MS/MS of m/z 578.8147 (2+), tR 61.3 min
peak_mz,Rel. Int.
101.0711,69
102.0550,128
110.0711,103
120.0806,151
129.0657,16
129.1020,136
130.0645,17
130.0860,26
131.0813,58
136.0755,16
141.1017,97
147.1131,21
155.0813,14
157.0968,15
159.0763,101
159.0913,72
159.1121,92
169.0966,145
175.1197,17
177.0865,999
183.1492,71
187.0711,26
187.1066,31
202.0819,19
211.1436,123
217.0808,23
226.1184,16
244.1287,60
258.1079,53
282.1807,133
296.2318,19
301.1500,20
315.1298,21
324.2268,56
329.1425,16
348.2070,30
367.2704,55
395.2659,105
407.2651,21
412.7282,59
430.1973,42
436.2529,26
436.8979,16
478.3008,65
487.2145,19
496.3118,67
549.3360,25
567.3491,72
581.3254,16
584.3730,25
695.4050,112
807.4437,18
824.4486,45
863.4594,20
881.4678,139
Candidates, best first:
#1 APLITAQEGVSA	almost certain, 99%
Mods: none; Precursor error: +1.1 ppm; Intensity explained: 79%; Bonds covered: 9 of 11; Cleavage: one end was not made by the enzyme; Order not fixed by the main ion series: A1-P2, S11-A12
Explained peaks: 101.0711 (Imm-Q), 102.0550 (Imm-E), 129.1020 (internal GV-CO), 141.1017 (a_2+), 157.0968 (internal GV), 159.0763 (y_2-H2O+), 159.1121 (internal VS-CO), 169.0966 (b_2+), 177.0865 (y_2+), 183.1492 (internal PL-CO), 187.0711 (internal EG), 187.1066 (internal VS), 211.1436 (internal PL), 226.1184 (internal GVS-H2O), 244.1287 (internal GVS), 258.1079 (internal QE), 282.1807 (b_3+), 301.1500 (internal TAQ), 315.1298 (internal QEG), 324.2268 (internal PLI), 329.1425 (internal AQE), 367.2704 (a_4+), 395.2659 (b_4+), 478.3008 (b_5-H2O+), 496.3118 (b_5+), 549.3360 (b_6-H2O+), 567.3491 (b_6+), 695.4050 (b_7+), 824.4486 (b_8+), 863.4594 (b_9-H2O+), 881.4678 (b_9+)

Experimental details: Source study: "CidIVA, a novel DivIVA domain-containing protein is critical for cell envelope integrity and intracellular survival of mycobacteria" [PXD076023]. Conditions of this sample: organism: Mycobacterium smegmatis; material: cell lysate immunoprecipitate; treatment: anti-FLAG pull-down; time: 12 h growth. Digested with trypsin. Instrument: orbitrap; fragmentation: HCD.